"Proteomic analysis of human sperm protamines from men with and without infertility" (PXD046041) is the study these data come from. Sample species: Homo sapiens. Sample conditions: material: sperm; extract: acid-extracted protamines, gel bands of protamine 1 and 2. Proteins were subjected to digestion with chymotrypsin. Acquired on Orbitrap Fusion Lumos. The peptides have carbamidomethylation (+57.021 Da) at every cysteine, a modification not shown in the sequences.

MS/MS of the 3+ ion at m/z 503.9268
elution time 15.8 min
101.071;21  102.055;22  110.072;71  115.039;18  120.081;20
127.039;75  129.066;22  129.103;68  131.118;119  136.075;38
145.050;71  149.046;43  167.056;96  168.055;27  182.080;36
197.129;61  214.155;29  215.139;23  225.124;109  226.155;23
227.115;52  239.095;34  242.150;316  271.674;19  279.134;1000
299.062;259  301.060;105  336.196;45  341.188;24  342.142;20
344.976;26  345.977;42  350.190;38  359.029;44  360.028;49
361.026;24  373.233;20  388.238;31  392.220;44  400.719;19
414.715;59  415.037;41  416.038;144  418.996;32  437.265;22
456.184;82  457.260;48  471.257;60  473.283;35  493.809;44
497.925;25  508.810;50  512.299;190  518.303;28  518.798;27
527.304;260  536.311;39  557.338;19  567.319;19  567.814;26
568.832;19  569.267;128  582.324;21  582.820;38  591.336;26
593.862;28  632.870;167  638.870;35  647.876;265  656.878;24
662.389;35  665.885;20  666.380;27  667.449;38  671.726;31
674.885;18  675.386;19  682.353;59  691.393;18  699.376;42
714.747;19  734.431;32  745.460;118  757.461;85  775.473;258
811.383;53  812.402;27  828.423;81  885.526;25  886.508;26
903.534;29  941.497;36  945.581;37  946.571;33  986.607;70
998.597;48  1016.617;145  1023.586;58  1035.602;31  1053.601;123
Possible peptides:
1. KRTSPEELLNDHA (90%)
Mods: none; Elemental formula: C63H104N20O23; Precursor mass error: +0.2 ppm; Explained intensity: 13%; Backbone bonds with an ion: 7 of 12; Termini: one end was not made by the enzyme; Order not fixed by the main ion series: K1-S4, P5-E6, H12-A13
Peak identities: imm E 102.055; imm H 110.072; y2 227.115; b6-18^2+ 341.188; y3 342.142; b6^2+ 350.190; b7^2+ 414.715; y4 456.184; b8^2+ 471.257; b4 473.283; parent-18^3+ 497.925; b9-18^2+ 518.798; y5 569.267; y6 682.353; b6 699.376; b7 828.423; b8 941.497